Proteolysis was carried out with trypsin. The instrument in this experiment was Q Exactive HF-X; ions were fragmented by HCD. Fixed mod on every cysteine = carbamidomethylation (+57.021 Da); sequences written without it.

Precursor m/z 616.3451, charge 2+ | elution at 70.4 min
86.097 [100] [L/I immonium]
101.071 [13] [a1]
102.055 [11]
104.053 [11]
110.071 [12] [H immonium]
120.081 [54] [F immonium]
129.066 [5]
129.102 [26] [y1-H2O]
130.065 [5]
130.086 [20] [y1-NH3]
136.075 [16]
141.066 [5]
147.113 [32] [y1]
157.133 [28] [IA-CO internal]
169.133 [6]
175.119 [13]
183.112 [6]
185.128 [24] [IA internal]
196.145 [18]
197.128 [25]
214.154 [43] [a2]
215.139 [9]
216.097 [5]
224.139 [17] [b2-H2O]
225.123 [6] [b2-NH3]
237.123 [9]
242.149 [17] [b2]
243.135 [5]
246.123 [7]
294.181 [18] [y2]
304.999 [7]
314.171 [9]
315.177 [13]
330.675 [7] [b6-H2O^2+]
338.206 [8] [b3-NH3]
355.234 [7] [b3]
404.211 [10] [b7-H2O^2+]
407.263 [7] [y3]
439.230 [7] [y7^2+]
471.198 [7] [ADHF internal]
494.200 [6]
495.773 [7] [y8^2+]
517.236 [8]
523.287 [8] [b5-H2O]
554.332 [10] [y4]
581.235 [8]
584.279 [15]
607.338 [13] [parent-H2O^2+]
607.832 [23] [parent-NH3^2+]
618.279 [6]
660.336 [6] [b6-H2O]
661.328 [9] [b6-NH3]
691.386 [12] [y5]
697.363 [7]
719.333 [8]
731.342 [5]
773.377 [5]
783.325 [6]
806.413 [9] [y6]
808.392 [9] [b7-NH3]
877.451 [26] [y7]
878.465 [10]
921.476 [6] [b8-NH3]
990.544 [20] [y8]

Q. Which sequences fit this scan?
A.
1. QLIADHFLFK, probability 0.99

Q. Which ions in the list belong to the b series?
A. b2 and b3.

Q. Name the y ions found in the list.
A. y1, y2, y3, y4, y5, y6, y7 and y8.

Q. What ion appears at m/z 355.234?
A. The peak at m/z 355.234 is assigned to b3, which represents the first 3 residues (QLI), charge 1+.

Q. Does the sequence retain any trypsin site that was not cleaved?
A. None were missed.